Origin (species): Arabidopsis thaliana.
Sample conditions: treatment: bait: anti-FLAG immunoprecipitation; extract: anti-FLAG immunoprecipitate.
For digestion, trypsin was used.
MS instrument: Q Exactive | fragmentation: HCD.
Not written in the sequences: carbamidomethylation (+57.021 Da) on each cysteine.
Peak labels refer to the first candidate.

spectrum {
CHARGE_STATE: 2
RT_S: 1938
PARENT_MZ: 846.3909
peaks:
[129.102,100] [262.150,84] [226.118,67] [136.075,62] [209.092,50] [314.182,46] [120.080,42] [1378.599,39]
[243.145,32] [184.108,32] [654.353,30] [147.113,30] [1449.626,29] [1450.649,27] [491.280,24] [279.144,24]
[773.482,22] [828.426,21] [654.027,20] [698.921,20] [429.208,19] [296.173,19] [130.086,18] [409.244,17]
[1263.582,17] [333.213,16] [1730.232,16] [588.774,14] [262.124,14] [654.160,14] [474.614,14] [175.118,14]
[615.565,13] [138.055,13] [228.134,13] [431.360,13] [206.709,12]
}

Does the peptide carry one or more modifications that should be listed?
Yes. To report: deamidation on N4.

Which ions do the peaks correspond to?
147.113: y1 +K; 333.213: y3 +SV; 491.280: y5 +SA; 1263.582: y11; 1378.599: y12 +N(+0.98); 1449.626: y13 +A; 243.145: b2 +NK; 314.182: b3 +A; 429.208: b4 +N(+0.98); 129.102: y1-H2O; 130.086: y1-NH3; 226.118: b2-NH3; 296.173: b3-H2O; 136.075: Imm-Y

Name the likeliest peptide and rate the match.
NKAN(+0.98)DYTTEYSASVK [99%]

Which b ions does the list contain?
b2, b3 and b4.

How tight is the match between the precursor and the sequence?
The m/z should be 846.3916 in theory, so the error is -0.8 ppm.

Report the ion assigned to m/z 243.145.
m/z 243.145 represents b2, namely the first 2 residues (NK), charge 1+.